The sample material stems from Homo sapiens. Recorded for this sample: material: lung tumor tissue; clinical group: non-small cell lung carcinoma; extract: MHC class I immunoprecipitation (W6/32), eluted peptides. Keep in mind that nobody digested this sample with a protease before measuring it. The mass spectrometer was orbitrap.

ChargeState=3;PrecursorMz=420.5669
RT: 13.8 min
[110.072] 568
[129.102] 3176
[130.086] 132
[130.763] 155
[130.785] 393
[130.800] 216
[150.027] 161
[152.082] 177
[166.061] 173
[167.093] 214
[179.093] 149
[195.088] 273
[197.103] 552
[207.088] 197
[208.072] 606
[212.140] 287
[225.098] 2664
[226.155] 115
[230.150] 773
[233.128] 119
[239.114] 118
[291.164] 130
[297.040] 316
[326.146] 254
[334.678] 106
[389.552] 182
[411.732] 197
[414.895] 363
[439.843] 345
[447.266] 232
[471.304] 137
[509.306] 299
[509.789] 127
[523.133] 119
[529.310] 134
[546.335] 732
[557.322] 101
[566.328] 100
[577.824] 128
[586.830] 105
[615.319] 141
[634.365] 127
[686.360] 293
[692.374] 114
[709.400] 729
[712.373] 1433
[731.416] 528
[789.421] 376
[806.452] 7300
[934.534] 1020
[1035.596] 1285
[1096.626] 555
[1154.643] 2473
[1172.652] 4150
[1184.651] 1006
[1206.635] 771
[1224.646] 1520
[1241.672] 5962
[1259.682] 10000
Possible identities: {"SHTKPYVRSKG": "secure, 99%"}
Mods: none; Molecular formula: C55H90N18O16; Precursor error: +0.5 ppm; Backbone bonds with an ion: 9 of 10; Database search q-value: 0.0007; Taxon: Homo sapiens; Measured neutral mass: 1258.679 Da
Assigned peaks:
110.072,immonium H
197.103,a2
207.088,b2-H2O
212.140,int TK-H2O
225.098,b2
226.155,int KP
230.150,int TK
239.114,int HT
291.164,y3
326.146,b3
414.895,precursor-NH3 3+
447.266,y4
471.304,int VRSK
509.789,y9-NH3 2+
529.310,y5-NH3
546.335,y5
577.824,y10-H2O 2+
586.830,y10 2+
692.374,y6-NH3
709.400,y6
731.416,int PYVRSK
789.421,y7-NH3
806.452,y7
1035.596,y9
1154.643,y10-H2O
1172.652,y10
1184.651,b10
1259.682,precursor